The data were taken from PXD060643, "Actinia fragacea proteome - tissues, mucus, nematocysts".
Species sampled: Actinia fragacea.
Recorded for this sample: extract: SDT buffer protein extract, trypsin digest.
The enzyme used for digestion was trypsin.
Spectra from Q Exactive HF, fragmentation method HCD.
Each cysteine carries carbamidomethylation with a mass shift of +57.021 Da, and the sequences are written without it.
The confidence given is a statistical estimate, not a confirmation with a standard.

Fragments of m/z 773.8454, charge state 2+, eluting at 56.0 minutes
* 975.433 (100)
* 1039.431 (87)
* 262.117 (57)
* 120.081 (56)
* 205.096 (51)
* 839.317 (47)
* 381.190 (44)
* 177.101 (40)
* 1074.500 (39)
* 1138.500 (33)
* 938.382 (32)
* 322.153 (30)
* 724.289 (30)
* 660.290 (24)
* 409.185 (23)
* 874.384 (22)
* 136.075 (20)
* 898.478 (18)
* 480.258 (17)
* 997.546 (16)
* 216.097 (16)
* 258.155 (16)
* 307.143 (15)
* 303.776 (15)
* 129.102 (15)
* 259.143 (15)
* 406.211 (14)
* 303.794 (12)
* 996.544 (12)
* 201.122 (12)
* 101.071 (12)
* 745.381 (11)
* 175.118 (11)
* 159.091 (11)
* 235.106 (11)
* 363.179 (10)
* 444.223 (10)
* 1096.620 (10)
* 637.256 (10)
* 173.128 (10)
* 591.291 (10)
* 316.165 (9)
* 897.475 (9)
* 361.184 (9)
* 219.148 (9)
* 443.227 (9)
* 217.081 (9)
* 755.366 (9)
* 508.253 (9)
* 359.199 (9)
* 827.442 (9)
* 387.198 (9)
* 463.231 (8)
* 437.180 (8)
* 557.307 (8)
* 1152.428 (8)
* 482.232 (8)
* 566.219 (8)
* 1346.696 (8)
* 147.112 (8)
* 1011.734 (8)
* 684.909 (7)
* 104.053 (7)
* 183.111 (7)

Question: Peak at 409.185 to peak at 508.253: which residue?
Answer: Gap: 99.068 | Match: valine (V) | Residue mass: 99.068

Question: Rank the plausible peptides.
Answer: GFGFVTVDSAEDM[Oxidation]R - 0.99

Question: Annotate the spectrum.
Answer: y1 +R at 175.118 | y2 +M[Oxidation] at 322.153 | y3 +D at 437.180 | y4 +E at 566.219 | y5 +A at 637.256 | y6 +S at 724.289 | y7 +D at 839.317 | y8 +V at 938.382 | y9 +T at 1039.431 | y10 +V at 1138.500 | b2 +GF at 205.096 | b3 +G at 262.117 | b4 +F at 409.185 | b5 +V at 508.253 | y2-CH4SO at 258.155 | y6-CH4SO at 660.290 | y8-CH4SO at 874.384 | y9-CH4SO at 975.433 | y10-CH4SO at 1074.500 | b6-H2O at 591.291 | a2 at 177.101 | a4 at 381.190 | a5 at 480.258 | int VT-CO at 173.128 | int VT-H2O at 183.111 | int VT at 201.122 | imm. M at 104.053 | imm. F at 120.081

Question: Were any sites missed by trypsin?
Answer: None were missed.

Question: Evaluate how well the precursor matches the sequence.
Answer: m/z (calc) = 773.8458; error = -0.5 ppm.